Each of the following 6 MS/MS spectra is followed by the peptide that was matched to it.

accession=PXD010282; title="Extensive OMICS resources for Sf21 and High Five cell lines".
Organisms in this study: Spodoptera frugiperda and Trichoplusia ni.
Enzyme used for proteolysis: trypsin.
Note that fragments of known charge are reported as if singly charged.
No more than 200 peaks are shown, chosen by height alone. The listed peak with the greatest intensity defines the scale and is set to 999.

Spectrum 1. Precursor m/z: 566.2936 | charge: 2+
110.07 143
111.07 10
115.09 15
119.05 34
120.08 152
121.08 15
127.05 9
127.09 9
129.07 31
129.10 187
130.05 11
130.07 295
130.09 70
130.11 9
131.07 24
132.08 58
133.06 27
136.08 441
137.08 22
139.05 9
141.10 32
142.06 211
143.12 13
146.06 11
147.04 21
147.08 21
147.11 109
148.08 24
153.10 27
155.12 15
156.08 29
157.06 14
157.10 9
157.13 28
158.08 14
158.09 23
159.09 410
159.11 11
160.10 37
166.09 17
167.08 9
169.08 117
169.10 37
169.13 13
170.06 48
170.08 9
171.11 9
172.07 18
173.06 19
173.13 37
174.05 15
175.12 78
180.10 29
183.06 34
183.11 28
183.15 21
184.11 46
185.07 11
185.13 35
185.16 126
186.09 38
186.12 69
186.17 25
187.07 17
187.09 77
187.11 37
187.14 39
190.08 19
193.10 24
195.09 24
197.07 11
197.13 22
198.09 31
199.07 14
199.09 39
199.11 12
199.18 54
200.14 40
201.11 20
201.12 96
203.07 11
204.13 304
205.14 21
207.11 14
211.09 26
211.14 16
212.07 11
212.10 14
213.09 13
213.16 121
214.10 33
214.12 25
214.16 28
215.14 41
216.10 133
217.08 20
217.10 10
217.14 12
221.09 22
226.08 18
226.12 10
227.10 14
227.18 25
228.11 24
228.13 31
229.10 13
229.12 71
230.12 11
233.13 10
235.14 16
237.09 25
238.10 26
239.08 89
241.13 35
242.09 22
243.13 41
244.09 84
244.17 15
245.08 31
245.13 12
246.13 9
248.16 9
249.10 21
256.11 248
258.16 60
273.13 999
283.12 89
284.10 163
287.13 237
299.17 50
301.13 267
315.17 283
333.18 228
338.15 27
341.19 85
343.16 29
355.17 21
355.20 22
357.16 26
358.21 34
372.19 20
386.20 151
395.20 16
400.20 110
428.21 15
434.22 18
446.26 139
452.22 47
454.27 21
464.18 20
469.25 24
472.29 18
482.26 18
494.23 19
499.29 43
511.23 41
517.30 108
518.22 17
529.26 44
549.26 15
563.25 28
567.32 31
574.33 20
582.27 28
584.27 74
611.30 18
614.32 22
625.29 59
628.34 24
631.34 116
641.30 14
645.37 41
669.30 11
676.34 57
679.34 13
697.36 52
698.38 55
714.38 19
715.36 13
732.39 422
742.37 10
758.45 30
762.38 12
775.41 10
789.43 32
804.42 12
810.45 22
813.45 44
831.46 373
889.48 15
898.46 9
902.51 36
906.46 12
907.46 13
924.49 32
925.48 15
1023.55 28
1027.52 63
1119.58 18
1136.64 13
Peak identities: y1 at 147.11, y2 at 204.13, y3 at 333.18, y4 at 446.26, y5 at 517.30, y6 at 631.34, y7 at 732.39, y8 at 831.46, b2 at 301.13, b3 at 400.20, y1-H2O at 129.10, y1-NH3 at 130.09, y2-H2O at 186.12, y2-NH3 at 187.11, y3-H2O at 315.17, y5-H2O at 499.29, y6-NH3 at 614.32, y7-H2O at 714.38, y7-NH3 at 715.36, y8-H2O at 813.45, b2-H2O at 283.12, b2-NH3 at 284.10, b6-NH3 at 669.30, a2 at 273.13, internal-AL-CO at 157.13, internal-VT-CO at 173.13, internal-VT-H2O at 183.11, internal-AL at 185.13, internal-NA at 186.09, internal-EG at 187.07, internal-TN-H2O at 198.09, internal-VT at 201.12, internal-LE-CO at 215.14, internal-TN at 216.10, internal-LE at 243.13, internal-TNA at 287.13, internal-NAL at 299.17, internal-VTNA at 386.20, imm W at 159.09, imm W isotope at 160.10, y2 isotope at 205.14, internal-TN isotope at 217.10
Sequence: NWVTNALEGK [99%]
Modifications: none | Elemental formula: C50H78N14O16 | Mass error: +0.6 ppm | Residues whose order the peaks leave open: N1-W2

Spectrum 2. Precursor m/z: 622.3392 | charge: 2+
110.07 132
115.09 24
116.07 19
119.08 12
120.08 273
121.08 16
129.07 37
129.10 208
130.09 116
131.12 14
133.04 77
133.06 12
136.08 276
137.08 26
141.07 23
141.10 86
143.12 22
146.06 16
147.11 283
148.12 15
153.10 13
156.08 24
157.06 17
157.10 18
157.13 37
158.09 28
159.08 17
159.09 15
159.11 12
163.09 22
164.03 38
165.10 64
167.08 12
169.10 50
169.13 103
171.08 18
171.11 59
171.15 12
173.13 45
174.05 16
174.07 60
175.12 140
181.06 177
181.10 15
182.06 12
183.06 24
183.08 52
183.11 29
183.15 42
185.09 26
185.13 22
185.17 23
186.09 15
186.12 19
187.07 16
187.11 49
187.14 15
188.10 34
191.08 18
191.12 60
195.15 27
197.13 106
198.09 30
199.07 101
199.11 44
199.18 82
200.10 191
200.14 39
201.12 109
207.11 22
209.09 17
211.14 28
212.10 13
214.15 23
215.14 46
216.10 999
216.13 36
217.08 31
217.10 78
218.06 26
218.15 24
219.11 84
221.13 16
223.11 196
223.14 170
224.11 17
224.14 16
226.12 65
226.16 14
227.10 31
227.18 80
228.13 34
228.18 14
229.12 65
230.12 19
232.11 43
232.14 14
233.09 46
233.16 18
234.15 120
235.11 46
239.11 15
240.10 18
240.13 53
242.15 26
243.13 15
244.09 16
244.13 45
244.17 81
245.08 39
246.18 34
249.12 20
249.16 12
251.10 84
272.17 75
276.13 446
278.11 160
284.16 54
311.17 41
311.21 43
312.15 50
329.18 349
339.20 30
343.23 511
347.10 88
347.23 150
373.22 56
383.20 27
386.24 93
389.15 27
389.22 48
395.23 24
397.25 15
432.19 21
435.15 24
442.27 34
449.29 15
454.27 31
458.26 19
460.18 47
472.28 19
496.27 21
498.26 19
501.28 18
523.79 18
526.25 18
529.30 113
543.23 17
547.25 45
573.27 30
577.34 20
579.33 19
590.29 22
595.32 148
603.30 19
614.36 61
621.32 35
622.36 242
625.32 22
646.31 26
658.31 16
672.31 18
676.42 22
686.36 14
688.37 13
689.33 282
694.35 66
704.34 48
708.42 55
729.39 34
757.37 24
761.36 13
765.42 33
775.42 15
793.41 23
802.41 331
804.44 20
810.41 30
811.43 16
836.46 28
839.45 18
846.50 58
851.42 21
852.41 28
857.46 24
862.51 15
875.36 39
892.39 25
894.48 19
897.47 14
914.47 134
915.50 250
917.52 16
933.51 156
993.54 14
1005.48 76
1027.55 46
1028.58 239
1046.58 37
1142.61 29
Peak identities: y1 at 147.11, y2 at 246.18, y3 at 343.23, y4 at 472.28, y5 at 529.30, y6 at 689.33, y7 at 802.41, y8 at 915.50, y9 at 1028.58, b2 at 216.10, b3 at 329.18, b4 at 442.27, y1-H2O at 129.10, y1-NH3 at 130.09, y4-H2O at 454.27, b2-H2O at 198.09, b2-NH3 at 199.07, b3-H2O at 311.17, b3-NH3 at 312.15, a2 at 188.10, internal-C[Carbamidomethyl]GE at 347.10, internal-LC[Carbamidomethyl]GE at 460.18, imm C(cam) at 133.04, y1 isotope at 148.12, b2 isotope at 217.10
Sequence: SQLLLC[Carbamidomethyl]GEPVK [99%]
Modifications: carbamidomethylation on C6 | Elemental formula: C54H94N14O17S | Mass error: -0.3 ppm | Residues whose order the peaks leave open: S1-Q2

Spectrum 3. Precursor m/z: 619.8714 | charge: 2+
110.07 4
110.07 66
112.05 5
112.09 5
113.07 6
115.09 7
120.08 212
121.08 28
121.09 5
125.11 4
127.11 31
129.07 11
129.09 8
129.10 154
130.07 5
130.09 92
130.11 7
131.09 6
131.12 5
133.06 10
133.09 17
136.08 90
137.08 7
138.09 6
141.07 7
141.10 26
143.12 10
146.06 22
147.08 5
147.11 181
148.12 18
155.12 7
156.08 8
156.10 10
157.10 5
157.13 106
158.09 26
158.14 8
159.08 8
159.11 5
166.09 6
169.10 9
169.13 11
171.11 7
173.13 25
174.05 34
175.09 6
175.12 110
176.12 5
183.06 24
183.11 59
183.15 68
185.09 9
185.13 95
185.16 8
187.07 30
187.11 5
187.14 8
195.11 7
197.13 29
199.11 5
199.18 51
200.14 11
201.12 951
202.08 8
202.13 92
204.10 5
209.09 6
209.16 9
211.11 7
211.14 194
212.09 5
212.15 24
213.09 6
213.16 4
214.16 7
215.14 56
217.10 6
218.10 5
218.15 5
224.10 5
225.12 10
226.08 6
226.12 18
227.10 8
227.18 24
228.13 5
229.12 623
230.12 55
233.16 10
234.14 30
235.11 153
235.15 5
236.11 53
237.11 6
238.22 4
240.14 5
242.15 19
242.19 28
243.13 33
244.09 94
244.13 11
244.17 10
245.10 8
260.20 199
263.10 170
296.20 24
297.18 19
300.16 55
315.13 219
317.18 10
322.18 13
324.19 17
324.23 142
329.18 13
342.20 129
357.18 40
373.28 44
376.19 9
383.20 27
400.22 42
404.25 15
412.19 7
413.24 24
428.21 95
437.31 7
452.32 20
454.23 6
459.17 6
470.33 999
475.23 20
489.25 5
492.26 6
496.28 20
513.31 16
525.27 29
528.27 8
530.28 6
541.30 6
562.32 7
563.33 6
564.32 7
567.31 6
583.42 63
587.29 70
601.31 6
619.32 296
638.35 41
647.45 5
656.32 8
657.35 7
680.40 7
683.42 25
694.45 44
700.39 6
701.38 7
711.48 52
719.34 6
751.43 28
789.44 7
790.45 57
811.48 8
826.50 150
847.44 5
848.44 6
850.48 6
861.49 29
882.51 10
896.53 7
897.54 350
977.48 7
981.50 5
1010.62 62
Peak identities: y1 at 147.11, y2 at 260.20, y3 at 373.28, y4 at 470.33, y5 at 583.42, y6 at 711.48, y7 at 826.50, y8 at 897.54, y9 at 1010.62, b2 at 229.12, b3 at 342.20, b4 at 413.24, b5 at 528.27, b6 at 656.32, y1-H2O at 129.10, y1-NH3 at 130.09, y2-H2O at 242.19, y4-H2O at 452.32, y6-NH3 at 694.45, b2-H2O at 211.11, b3-H2O at 324.19, a2 at 201.12, internal-IA-CO at 157.13, internal-AD-CO at 159.08, internal-IP-CO at 183.15, internal-IA at 185.13, internal-AD at 187.07, internal-LI-CO at 199.18, internal-IP at 211.14, internal-QI-CO at 214.16, internal-LI at 227.18, internal-QI at 242.15, internal-DQ at 244.09, internal-IAD at 300.16, internal-ADQ at 315.13, internal-IPL at 324.23, internal-DQI at 357.18, internal-IADQ at 428.21, internal-IPLL at 437.31, internal-DQIP at 454.23, y1-H2O isotope at 130.11, y1-NH3 isotope at 131.09, y1 isotope at 148.12, internal-IA-CO isotope at 158.14, a2 isotope at 202.13, internal-IP isotope at 212.15, b2 isotope at 230.12, internal-DQ isotope at 245.10
Sequence: DLIADQIPLLK [99%]
Modifications: none | Elemental formula: C57H99N13O17 | Mass error: +0.0 ppm | Residues whose order the peaks leave open: D1-L2

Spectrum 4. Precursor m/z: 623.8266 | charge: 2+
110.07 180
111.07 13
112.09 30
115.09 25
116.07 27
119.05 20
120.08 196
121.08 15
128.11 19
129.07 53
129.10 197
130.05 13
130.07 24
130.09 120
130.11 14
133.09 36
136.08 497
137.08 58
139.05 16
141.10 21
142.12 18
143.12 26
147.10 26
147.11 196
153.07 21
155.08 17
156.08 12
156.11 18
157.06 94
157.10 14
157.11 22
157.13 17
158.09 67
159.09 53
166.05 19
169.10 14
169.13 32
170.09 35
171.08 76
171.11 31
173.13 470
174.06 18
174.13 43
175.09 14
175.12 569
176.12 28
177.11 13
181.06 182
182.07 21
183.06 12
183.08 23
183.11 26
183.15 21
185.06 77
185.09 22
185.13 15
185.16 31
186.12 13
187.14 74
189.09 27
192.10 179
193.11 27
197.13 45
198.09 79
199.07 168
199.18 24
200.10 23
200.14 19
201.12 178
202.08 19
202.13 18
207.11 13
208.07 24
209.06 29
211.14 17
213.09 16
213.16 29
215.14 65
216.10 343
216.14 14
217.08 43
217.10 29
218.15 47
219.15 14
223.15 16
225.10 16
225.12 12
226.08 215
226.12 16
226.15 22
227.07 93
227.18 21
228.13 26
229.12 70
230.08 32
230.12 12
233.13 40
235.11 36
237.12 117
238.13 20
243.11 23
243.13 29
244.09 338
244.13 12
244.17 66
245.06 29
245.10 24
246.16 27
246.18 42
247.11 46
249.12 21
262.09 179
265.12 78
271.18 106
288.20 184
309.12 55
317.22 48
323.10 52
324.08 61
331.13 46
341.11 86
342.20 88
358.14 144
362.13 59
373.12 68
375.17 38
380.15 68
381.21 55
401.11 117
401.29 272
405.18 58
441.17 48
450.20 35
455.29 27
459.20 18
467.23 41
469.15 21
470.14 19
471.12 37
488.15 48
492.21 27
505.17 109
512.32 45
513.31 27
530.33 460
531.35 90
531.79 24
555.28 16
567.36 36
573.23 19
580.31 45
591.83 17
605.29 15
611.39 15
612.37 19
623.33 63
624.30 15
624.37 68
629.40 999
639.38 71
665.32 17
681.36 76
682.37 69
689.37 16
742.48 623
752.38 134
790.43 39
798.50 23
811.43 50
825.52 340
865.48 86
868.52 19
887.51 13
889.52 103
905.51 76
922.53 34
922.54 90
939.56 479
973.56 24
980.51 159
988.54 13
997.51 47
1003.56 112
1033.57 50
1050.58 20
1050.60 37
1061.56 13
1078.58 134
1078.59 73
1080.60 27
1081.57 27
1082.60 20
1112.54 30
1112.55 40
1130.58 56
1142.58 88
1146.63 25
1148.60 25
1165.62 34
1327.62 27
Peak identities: y1 at 175.12, y2 at 288.20, y3 at 401.29, y4 at 530.33, y5 at 629.40, y6 at 742.48, y7 at 889.52, y8 at 1003.56, b2 at 244.09, b3 at 358.14, b4 at 505.17, y1-H2O at 157.11, y1-NH3 at 158.09, y2-NH3 at 271.18, y4-H2O at 512.32, y4-NH3 at 513.31, y5-H2O at 611.39, y5-NH3 at 612.37, y7-CH4SO at 825.52, y8-CH4SO at 939.56, b2-H2O at 226.08, b2-NH3 at 227.07, b3-NH3 at 341.11, b4-CH4SO at 441.17, b4-NH3 at 488.15, a2 at 216.10, p-CH4SO++ at 591.83, internal-IVE at 342.20, internal-NM[Oxidation]I at 375.17, internal-IVEI at 455.29, imm R-NH3 at 112.09, y1 isotope at 176.12, a2 isotope at 217.10
Sequence: NENM[Oxidation]IVEIIR [99%]
Modifications: oxidation on M4 | Elemental formula: C52H91N15O18S | Mass error: -0.1 ppm | Residues whose order the peaks leave open: N1-E2

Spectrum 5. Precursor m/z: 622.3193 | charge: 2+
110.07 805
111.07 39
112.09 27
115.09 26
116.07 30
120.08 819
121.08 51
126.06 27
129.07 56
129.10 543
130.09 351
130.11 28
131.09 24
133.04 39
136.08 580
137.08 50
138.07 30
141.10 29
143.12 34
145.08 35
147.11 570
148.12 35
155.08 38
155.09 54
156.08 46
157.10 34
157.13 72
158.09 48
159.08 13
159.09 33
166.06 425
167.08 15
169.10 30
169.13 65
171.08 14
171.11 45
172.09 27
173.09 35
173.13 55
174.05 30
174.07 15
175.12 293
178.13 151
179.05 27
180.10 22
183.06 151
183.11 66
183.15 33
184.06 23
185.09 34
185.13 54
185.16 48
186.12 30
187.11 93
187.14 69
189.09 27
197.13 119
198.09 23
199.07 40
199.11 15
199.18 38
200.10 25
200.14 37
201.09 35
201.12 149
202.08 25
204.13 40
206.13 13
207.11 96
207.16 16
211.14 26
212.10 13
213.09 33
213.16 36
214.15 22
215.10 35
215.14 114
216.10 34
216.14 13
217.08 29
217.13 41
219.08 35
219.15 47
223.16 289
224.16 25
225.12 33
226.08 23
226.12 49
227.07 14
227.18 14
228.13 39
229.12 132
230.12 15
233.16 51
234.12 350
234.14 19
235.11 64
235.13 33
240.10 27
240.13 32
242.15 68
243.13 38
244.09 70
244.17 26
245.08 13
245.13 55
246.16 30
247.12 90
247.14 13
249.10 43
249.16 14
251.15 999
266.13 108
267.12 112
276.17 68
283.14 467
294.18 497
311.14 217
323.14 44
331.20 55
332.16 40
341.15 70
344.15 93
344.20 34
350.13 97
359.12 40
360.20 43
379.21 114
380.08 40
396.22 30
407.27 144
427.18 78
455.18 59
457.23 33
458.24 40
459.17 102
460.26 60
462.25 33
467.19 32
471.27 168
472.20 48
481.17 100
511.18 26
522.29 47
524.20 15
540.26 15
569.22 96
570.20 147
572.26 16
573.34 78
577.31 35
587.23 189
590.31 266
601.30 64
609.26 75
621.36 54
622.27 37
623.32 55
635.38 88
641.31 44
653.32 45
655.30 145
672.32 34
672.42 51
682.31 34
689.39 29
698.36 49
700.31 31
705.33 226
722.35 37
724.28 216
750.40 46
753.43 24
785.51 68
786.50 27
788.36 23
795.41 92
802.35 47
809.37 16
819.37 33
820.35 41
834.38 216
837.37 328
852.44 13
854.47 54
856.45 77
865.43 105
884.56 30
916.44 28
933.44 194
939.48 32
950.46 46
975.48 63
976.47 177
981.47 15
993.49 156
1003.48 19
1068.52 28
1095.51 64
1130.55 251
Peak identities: y1 at 147.11, y2 at 294.18, y3 at 407.27, y4 at 522.29, y5 at 635.38, y6 at 750.40, y7 at 865.43, y8 at 993.49, y9 at 1130.55, b2 at 251.15, b3 at 379.21, b5 at 609.26, b6 at 722.35, b7 at 837.37, b8 at 950.46, y1-H2O at 129.10, y1-NH3 at 130.09, y2-H2O at 276.17, y8-H2O at 975.48, y8-NH3 at 976.47, b7-H2O at 819.37, b7-NH3 at 820.35, a2 at 223.16, internal-DL-CO at 201.12, internal-QD-CO at 216.10, internal-DL at 229.12, internal-QD at 244.09, internal-HQ at 266.13, internal-DDL at 344.15, internal-QDD at 359.12, internal-DDLD at 459.17, internal-QDDL at 472.20, imm H at 110.07, imm F at 120.08, imm H isotope at 111.07, imm F isotope at 121.08, y1-H2O isotope at 130.11, y1-NH3 isotope at 131.09, y1 isotope at 148.12, a2 isotope at 224.16
Sequence: LHQDDLDIFK [99%]
Modifications: none | Elemental formula: C56H86N14O18 | Mass error: -0.3 ppm | Residues whose order the peaks leave open: none

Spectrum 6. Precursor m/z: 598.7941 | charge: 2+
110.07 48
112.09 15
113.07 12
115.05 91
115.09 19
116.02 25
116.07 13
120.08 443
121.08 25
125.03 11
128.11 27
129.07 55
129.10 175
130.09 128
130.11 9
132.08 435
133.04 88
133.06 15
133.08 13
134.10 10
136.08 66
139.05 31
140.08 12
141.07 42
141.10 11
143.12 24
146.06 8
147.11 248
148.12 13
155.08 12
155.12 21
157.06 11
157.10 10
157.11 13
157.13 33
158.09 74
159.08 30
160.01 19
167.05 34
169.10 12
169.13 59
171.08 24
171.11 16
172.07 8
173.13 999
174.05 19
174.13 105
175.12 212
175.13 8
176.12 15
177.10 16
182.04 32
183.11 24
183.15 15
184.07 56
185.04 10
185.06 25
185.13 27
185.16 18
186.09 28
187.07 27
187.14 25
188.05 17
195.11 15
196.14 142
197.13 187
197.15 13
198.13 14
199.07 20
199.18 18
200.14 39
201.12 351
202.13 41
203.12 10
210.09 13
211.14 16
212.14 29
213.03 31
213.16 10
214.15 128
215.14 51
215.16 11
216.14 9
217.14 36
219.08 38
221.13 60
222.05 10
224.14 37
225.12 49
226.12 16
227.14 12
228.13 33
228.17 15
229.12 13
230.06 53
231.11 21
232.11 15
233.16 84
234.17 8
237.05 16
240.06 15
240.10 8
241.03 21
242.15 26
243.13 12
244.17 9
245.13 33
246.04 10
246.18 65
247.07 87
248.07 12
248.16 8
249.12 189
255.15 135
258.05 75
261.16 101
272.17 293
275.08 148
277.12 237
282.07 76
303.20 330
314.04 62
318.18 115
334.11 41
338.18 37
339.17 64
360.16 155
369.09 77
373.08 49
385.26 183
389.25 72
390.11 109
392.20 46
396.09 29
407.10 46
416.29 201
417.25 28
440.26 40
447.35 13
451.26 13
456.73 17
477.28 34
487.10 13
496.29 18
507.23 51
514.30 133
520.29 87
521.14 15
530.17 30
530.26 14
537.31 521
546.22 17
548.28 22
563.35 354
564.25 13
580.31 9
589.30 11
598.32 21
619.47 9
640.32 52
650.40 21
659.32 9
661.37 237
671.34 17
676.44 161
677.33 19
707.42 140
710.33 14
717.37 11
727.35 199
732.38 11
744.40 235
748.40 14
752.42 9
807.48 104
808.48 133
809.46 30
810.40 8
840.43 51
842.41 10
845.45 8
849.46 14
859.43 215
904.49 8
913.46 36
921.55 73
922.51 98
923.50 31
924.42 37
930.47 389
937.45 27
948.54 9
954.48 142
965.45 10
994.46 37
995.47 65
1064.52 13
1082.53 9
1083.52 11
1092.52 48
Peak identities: y1 at 147.11, y2 at 246.18, y3 at 303.20, y4 at 416.29, y5 at 563.35, y6 at 676.44, y7 at 807.48, y8 at 922.51, y9 at 1082.53, b2 at 275.08, b3 at 390.11, b4 at 521.14, y1-H2O at 129.10, y1-NH3 at 130.09, y2-H2O at 228.17, y8-H2O at 904.49, y9-H2O at 1064.52, b2-NH3 at 258.05, b3-NH3 at 373.08, internal-FLG at 318.18, internal-DMI at 360.16, internal-MIF at 392.20, internal-C[Carbamidomethyl]DM at 407.10, internal-FLGV at 417.25, internal-DMIF at 507.23, imm F at 120.08, imm C(cam) at 133.04, imm F isotope at 121.08, y1-H2O isotope at 130.11, y1 isotope at 148.12
Sequence: NC[Carbamidomethyl]DMIFLGVK [99%]
Modifications: carbamidomethylation on C2 | Elemental formula: C52H85N13O15S2 | Mass error: +0.6 ppm | Residues whose order the peaks leave open: none